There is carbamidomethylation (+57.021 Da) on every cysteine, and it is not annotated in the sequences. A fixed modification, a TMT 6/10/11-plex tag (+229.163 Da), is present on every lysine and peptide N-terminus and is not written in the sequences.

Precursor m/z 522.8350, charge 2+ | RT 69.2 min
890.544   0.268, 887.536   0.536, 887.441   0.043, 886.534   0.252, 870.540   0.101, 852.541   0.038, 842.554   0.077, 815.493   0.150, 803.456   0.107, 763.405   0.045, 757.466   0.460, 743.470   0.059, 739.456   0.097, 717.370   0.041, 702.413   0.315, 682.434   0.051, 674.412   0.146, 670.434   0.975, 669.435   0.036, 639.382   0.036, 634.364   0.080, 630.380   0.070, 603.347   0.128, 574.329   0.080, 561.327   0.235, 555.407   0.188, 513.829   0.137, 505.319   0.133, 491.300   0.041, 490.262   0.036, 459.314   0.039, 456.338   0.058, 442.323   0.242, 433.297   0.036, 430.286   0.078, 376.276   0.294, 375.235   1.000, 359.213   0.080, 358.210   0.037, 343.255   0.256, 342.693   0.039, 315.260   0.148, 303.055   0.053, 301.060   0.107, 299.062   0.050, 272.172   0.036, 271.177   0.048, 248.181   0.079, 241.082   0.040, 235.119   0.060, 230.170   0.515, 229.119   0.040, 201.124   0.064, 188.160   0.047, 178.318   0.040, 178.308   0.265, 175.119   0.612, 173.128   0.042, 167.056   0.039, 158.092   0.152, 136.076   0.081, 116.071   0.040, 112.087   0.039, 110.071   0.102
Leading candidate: LVLDSLR
Assignment confidence: 0.95
Also possible: none close
Modifications: only the fixed ones; Formula: C44[13C]4H86N11[15N]O13; Precursor mass error: +1.2 ppm; Explained intensity: 57%; Neutral mass: 1043.655 Da; Residues the ladder does not order: none
Matched peaks:
890.544   0.268 ?, 887.536   0.536 ?, 887.441   0.043 ?, 886.534   0.252 ?, 870.540   0.101 ?, 852.541   0.038 b6-H2O, 842.554   0.077 ?, 815.493   0.150 ?, 803.456   0.107 ?, 763.405   0.045 ?, 757.466   0.460 b5, 743.470   0.059 ?, 739.456   0.097 b5-H2O, 717.370   0.041 ?, 702.413   0.315 y6, 682.434   0.051 ?, 674.412   0.146 ?, 670.434   0.975 b4, 669.435   0.036 ?, 639.382   0.036 ?, 634.364   0.080 ?, 630.380   0.070 ?, 603.347   0.128 y5, 574.329   0.080 ?, 561.327   0.235 ?, 555.407   0.188 b3, 513.829   0.137 precursor-H2O++, 505.319   0.133 ?, 491.300   0.041 ?, 490.262   0.036 y4, 459.314   0.039 ?, 456.338   0.058 ?, 442.323   0.242 b2, 433.297   0.036 ?, 430.286   0.078 ?, 376.276   0.294 ?, 375.235   1.000 y3, 359.213   0.080 ?, 358.210   0.037 y3-NH3, 343.255   0.256 b1, 342.693   0.039 ?, 315.260   0.148 a1, 303.055   0.053 ?, 301.060   0.107 ?, 299.062   0.050 ?, 272.172   0.036 ?, 271.177   0.048 y2-NH3, 248.181   0.079 ?, 241.082   0.040 ?, 235.119   0.060 ?, 230.170   0.515 tag ion, 229.119   0.040 int. LD, 201.124   0.064 int. SL, 188.160   0.047 ?, 178.318   0.040 ?, 178.308   0.265 ?, 175.119   0.612 y1, 173.128   0.042 int. SL-CO, 167.056   0.039 ?, 158.092   0.152 y1-NH3, 136.076   0.081 ?, 116.071   0.040 ?, 112.087   0.039 imm. R-NH3, 110.071   0.102 ?

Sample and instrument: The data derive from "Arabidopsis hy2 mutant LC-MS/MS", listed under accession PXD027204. The material is from Arabidopsis thaliana. Experimental condition: strain: Col-4; material: seedlings; genotype: wild type; medium: half-strength Murashige and Skoog, 1% sucrose, agar; fraction: 5. The peptides result from digestion with trypsin. Recorded with HCD fragmentation (instrument: Orbitrap Fusion Lumos).